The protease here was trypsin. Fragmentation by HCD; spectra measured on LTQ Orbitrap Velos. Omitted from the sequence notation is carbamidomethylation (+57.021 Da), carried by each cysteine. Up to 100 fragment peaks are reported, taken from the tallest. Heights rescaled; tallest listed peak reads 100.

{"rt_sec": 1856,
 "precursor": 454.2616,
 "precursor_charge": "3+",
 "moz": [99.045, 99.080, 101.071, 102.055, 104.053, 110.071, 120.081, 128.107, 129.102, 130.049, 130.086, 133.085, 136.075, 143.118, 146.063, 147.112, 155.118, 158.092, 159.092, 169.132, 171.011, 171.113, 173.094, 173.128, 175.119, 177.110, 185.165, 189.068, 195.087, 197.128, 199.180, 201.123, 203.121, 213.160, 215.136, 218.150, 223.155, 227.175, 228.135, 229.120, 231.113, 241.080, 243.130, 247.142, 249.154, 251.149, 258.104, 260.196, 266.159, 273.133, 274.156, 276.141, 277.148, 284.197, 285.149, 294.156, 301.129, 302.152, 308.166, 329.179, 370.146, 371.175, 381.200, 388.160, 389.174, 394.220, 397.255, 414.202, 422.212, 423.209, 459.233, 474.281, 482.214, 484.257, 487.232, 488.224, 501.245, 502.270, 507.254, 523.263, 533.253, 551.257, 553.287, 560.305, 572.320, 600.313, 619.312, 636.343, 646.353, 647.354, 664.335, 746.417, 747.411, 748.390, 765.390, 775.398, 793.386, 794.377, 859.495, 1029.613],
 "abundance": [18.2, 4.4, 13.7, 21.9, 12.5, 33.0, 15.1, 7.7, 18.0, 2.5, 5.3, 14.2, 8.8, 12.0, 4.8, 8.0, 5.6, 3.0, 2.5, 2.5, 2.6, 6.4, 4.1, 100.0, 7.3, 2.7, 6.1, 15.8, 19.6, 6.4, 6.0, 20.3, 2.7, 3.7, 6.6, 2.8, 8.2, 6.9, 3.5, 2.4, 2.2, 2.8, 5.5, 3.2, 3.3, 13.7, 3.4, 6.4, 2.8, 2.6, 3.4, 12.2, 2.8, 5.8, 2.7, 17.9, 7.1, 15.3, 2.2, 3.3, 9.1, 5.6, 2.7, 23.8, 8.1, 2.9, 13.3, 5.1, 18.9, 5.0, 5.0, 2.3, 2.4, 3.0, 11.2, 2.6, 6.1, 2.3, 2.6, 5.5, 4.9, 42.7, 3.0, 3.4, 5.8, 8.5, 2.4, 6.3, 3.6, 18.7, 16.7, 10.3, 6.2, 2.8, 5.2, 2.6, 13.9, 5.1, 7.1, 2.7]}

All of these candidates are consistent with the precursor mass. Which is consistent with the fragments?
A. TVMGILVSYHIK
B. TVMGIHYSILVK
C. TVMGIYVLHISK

Select A (TVMGILVSYHIK).

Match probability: 0.99
Peak labels: 104.053 = imm. M, 110.071 = imm. H, 129.102 = y1-H2O, 130.086 = y1-NH3, 136.075 = imm. Y, 147.112 = y1, 173.128 = a2, 201.123 = b2, 260.196 = y2, 284.197 = GIL internal, 302.152 = MGI internal, 371.175 = b4-H2O, 388.160 = SYH internal, 397.255 = y3, 484.257 = b5-H2O, 487.232 = VSYH internal, 501.245 = SYHI internal, 502.270 = b5, 572.320 = y10-NH3^2+, 647.354 = y5, 746.417 = y6, 859.495 = y7, 1029.613 = y9